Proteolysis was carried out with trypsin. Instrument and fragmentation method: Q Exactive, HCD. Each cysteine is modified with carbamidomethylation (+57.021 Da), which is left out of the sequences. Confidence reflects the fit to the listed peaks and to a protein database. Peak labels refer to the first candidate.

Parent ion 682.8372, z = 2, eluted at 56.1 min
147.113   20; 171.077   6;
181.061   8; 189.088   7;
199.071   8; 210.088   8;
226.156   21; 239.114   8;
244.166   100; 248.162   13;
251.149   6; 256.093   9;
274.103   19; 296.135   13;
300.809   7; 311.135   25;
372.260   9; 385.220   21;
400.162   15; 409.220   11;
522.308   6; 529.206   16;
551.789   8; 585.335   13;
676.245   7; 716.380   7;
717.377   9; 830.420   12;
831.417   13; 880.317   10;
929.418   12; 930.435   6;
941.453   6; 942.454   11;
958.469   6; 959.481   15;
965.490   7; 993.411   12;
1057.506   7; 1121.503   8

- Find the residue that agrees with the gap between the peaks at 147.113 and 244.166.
  That is a gap of 97.053, so it matches proline (P) (residue mass 97.053).

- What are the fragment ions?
  147.113 y1
244.166 y2
372.260 y3
551.789 y9 2+
400.162 b3
529.206 b4
676.245 b5
993.411 b8
1121.503 b9
226.156 y2-H2O
929.418 b8-CH4SO
1057.506 b9-CH4SO

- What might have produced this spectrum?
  {"FDHEM[Oxidation]FGLKPK": "high, 99%"}